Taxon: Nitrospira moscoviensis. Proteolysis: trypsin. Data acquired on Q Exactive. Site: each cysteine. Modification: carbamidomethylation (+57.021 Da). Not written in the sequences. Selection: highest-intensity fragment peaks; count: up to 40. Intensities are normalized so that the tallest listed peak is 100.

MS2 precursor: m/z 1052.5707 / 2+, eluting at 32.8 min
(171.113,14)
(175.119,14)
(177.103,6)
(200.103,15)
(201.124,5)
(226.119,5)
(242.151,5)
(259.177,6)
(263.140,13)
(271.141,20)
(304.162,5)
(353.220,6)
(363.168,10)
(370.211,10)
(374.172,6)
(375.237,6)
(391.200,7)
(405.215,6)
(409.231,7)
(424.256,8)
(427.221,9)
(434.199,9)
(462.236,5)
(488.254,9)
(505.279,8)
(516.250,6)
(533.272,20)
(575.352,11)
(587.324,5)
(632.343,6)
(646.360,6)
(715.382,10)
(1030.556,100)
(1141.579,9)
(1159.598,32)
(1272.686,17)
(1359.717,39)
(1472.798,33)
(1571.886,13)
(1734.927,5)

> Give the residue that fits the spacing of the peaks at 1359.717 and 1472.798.
gap=113.081; residue=leucine or isoleucine (L/I); residue mass=113.084

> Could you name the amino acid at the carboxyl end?
R, arginine.

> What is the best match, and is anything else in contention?
VAAQYVLSLEPGATETVSLR
Match confidence: secure

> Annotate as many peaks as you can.
171.113 is b2, 175.119 is y1, 200.103 is internal AQ, 201.124 is internal LS, 226.119 is internal PGA, 242.151 is b3, 263.140 is internal YV, 271.141 is internal AAQ, 363.168 is internal AQY, 370.211 is b4, 375.237 is y3, 391.200 is internal QYV, 427.221 is internal SLEP, 462.236 is internal AQYV, 505.279 is a5, 516.250 is b5-NH3, 533.272 is b5, 575.352 is y5, 632.343 is b6, 1030.556 is y10, 1141.579 is y11-H2O, 1159.598 is y11, 1272.686 is y12, 1359.717 is y13, 1472.798 is y14, 1571.886 is y15, 1734.927 is y16

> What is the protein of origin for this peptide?
Mannosylglycerate hydrolase MGH1-like glycoside hydrolase domain-containing protein (NITMOv2_0996, A0A0K2G902), residues 311 to 330.

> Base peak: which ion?
The m/z 1030.556 peak is y10, meaning the last 10 residues (PGATETVSLR), charge 1+.